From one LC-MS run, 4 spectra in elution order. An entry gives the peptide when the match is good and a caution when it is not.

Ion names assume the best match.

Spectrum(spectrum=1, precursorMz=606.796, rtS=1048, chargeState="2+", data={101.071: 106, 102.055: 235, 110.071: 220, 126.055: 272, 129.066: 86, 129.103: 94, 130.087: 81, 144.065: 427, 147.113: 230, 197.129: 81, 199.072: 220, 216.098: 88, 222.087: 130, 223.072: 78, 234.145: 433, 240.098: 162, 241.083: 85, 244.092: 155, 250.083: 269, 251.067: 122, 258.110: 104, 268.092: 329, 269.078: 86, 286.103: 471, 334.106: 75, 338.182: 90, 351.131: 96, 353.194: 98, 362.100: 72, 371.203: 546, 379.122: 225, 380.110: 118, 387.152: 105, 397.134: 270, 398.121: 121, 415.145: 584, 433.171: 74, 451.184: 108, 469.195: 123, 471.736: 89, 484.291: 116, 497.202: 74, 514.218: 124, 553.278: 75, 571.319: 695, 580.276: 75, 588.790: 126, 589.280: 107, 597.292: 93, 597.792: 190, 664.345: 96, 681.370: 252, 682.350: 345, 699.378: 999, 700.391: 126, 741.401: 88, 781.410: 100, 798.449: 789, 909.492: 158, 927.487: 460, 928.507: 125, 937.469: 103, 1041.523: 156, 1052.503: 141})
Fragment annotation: 147.113 -> y1 +K; 234.145 -> y2 +S; 371.203 -> y3 +H; 484.291 -> y4 +L; 571.319 -> y5 +S; 699.378 -> y6 +Q; 798.449 -> y7 +V; 927.487 -> y8 +E; 1041.523 -> y9 +N; 286.103 -> b2 +(+42.01)-EN; 415.145 -> b3 +E; 514.218 -> b4 +V; 129.103 -> y1-H2O; 130.087 -> y1-NH3; 353.194 -> y3-H2O; 681.370 -> y6-H2O; 682.350 -> y6-NH3; 268.092 -> b2-H2O; 269.078 -> b2-NH3; 397.134 -> b3-H2O; 398.121 -> b3-NH3; 144.065 -> a1; 258.110 -> a2; 387.152 -> a3; 597.792 -> p-H2O^2; 216.098 -> int(QS); 244.092 -> int(NE); 338.182 -> int(SLH); 101.071 -> imm(Q); 102.055 -> imm(E); 110.071 -> imm(H)
Suggested sequence: (+42.01)-ENEVQSLHSK
Confidence: 99%
Cleavages seen: 9 of 9

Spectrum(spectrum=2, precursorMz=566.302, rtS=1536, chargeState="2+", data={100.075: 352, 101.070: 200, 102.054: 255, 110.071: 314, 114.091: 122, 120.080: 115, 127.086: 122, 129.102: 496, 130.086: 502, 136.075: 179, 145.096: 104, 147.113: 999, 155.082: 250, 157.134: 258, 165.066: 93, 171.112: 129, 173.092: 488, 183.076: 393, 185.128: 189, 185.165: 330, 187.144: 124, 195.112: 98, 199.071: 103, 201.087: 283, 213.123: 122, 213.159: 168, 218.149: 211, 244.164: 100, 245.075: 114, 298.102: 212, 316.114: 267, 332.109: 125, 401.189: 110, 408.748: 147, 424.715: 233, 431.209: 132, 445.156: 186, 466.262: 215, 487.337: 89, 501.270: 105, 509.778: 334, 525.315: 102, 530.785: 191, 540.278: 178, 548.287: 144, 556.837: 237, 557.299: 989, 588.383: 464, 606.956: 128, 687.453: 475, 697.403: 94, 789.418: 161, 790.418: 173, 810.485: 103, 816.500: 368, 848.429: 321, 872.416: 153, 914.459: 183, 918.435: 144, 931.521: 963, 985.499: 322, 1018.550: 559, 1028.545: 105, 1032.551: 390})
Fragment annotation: 147.113 -> y1 +K; 218.149 -> y2 +A; 487.337 -> y4 +RL; 588.383 -> y5 +T; 687.453 -> y6 +V; 816.500 -> y7 +E; 408.748 -> y7^2; 931.521 -> y8 +D; 466.262 -> y8^2; 1018.550 -> y9 +S; 509.778 -> y9^2; 201.087 -> b2 +(+42.01)-AS; 316.114 -> b3 +D; 445.156 -> b4 +E; 401.189 -> b7^2 +VTR; 914.459 -> b8 +L; 985.499 -> b9 +A; 129.102 -> y1-H2O; 130.086 -> y1-NH3; 501.270 -> y9-NH3^2; 183.076 -> b2-H2O; 298.102 -> b3-H2O; 173.092 -> a2; 557.299 -> p-H2O^2; 157.134 -> int(LA-CO); 185.128 -> int(LA); 245.075 -> int(DE); 332.109 -> int(SDE); 102.054 -> imm(E)
Suggested sequence: (+42.01)-ASDEVTRLAK
Confidence: 99%
Cleavages seen: 9 of 9

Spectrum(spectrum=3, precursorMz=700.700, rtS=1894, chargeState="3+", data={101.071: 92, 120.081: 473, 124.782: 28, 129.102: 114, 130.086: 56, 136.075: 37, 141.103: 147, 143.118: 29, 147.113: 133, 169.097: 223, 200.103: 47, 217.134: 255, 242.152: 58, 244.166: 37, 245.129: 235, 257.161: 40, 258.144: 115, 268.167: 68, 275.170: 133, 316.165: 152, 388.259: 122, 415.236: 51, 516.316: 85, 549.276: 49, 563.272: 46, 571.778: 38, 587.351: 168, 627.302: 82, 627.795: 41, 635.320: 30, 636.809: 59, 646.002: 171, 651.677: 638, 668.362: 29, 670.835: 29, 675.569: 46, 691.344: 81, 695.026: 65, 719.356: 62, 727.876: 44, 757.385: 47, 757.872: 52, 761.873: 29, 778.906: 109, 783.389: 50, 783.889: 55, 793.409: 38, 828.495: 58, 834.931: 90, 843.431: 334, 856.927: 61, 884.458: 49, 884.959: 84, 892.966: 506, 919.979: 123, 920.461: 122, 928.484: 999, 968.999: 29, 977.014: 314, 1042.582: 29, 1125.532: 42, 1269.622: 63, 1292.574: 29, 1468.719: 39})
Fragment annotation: 147.113 -> y1 +K; 275.170 -> y2 +Q; 388.259 -> y3 +L; 516.316 -> y4 +Q; 587.351 -> y5 +A; 828.495 -> y7 +QL; 778.906 -> y13^2; 843.431 -> y14^2 +E; 892.966 -> y15^2 +V; 928.484 -> y16^2 +A; 977.014 -> y17^2 +P; 651.677 -> y17^3; 245.129 -> b2 +FP; 316.165 -> b3 +A; 415.236 -> b4 +V; 636.809 -> b11^2; 757.385 -> b13^2 +QL; 856.927 -> b15^2 +AQ; 129.102 -> y1-H2O; 130.086 -> y1-NH3; 257.161 -> y2-H2O; 258.144 -> y2-NH3; 834.931 -> y14-NH3^2; 884.458 -> y15-NH3^2; 919.979 -> y16-NH3^2; 627.795 -> b11-H2O^2; 783.889 -> b14-H2O^2; 968.999 -> b17-NH3^2; 217.134 -> a2; 695.026 -> p-NH3^3; 141.103 -> int(PA-CO); 169.097 -> int(PA); 200.103 -> int(AQ); 242.152 -> int(QL); 268.167 -> int(PAV); 101.071 -> imm(Q); 120.081 -> imm(F); 884.959 -> y15-NH3^2 13C
Suggested sequence: FPAVETRN(+0.98)NNQQLAQLQK
Confidence: 30%
Next best: FPAVETRNN(+0.98)NQQLAQLQK, probability 25%; FPAVETRNNN(+0.98)QQLAQLQK, probability 25%; FPAVETRNNNQ(+0.98)QLAQLQK, probability 15%
The site of the modification is ambiguous.

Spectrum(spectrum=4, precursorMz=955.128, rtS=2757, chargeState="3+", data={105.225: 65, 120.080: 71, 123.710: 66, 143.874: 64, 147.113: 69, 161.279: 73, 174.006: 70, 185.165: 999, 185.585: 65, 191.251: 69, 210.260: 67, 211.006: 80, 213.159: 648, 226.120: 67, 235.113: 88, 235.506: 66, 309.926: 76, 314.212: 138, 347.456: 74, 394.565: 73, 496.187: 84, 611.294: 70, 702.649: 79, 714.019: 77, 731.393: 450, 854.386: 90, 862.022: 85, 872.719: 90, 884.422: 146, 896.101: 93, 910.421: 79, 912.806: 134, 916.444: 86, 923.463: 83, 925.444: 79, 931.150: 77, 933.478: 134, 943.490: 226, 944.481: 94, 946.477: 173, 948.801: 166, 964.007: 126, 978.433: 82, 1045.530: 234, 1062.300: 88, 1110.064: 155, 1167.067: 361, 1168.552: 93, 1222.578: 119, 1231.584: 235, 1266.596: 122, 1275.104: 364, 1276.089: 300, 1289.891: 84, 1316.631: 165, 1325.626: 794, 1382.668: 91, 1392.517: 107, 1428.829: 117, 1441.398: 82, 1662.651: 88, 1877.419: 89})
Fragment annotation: 147.113 -> y1 +K; 731.393 -> y7; 943.490 -> y9 +PD; 1167.067 -> y20^2; 1231.584 -> y21^2 +E; 1275.104 -> y22^2 +S; 1325.626 -> y23^2 +T; 213.159 -> b2 +VL; 314.212 -> b3 +T; 925.444 -> y9-H2O; 1222.578 -> y21-H2O^2; 1266.596 -> y22-NH3^2; 1316.631 -> y23-H2O^2; 185.165 -> a2; 948.801 -> p-H2O^3; 120.080 -> imm(F)
Suggested sequence: VLTSEDEYNLLSDRHFPDPLASSEK selected as M+1
Confidence: 85%
Next best: something else, probability 15%
Cleavages seen: 7 of 24

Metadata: organism=Homo sapiens. Proteolytic enzyme: trypsin. Dissociation method: HCD.